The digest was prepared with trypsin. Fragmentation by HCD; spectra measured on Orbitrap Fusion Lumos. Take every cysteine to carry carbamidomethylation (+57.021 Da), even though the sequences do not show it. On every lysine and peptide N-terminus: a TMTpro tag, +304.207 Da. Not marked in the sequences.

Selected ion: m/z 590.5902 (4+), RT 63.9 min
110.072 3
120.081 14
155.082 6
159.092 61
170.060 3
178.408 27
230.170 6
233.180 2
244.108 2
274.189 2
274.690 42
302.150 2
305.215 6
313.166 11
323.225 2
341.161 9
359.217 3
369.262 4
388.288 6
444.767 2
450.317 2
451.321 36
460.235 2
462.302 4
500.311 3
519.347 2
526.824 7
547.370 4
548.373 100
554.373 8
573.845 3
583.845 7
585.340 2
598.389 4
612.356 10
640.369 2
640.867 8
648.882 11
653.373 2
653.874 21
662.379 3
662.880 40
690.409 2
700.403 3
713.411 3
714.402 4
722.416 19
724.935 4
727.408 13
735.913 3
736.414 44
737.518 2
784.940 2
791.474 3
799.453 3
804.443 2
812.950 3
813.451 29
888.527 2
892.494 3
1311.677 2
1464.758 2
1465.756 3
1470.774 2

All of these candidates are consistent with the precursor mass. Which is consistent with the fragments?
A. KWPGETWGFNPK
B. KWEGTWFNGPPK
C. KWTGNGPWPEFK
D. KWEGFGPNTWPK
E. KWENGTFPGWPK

The answer is E.

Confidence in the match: 0.99
Fragment annotation:
451.321	y1
548.373	y2
274.690	y2++
791.474	y4
888.527	y5
444.767	y5++
737.518	b1
369.262	b1++
462.302	b2++
526.824	b3++
583.845	b4++
612.356	b5++
662.880	b6++
736.414	b7++
784.940	b8++
813.451	b9++
359.217	y3-NH3++
653.874	b6-H2O++
727.408	b7-H2O++
804.443	b9-H2O++
155.082	PG internal
244.108	GW internal
302.150	FPG internal
341.161	PGW internal
120.081	immonium F
159.092	immonium W
305.215	tag ion